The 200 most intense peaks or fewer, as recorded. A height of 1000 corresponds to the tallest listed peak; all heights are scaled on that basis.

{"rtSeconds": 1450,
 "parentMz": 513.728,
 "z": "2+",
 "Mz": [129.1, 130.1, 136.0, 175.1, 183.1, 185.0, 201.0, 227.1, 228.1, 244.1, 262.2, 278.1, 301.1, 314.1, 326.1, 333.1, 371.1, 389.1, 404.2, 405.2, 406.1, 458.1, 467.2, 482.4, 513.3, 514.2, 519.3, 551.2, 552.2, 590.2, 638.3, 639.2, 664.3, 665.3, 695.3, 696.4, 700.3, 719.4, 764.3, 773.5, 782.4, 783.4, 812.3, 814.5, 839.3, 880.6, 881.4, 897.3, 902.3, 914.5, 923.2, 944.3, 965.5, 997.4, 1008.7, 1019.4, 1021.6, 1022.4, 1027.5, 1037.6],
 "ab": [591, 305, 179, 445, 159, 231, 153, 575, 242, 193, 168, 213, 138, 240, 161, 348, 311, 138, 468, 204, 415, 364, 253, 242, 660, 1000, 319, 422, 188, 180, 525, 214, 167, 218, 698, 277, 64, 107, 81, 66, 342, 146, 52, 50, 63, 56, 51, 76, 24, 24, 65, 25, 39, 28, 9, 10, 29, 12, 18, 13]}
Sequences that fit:
  [Acetyl]-SDSGSFAASR (confidence 99%)
Modifications: acetylation on the N-terminus
Chemical formula: C41H63N13O18
Matched intensity: 48%
Residues whose order the peaks leave open: none
Assigned peaks: 175.1 is y(1) +R, 262.2 is y(2) +S, 333.1 is y(3) +A, 404.2 is y(4) +A, 551.2 is y(5) +F, 638.3 is y(6) +S, 695.3 is y(7) +G, 782.4 is y(8) +S, 897.3 is y(9) +D, 389.1 is b(4), 244.1 is y(2)-H2O, 764.3 is y(8)-H2O, 227.1 is b(2)-H2O, 314.1 is b(3)-H2O, 371.1 is b(4)-H2O, 458.1 is b(5)-H2O, 552.2 is y(5) iso1, 639.2 is y(6) iso1, 696.4 is y(7) iso1, 783.4 is y(8) iso1

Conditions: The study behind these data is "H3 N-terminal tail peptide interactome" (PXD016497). Sample source (organism): Xenopus laevis. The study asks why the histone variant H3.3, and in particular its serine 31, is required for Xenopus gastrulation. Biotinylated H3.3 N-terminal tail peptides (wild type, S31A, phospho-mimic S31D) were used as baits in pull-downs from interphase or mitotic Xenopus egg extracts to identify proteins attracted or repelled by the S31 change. Sample conditions: material: egg extract; extract: biotinylated H3.3 N-terminal tail peptide pull-down, streptavidin beads. Digestion: trypsin. MS2 spectra: HCD, acquired on Orbitrap Fusion. Fragment tolerance: 0.5 m/z.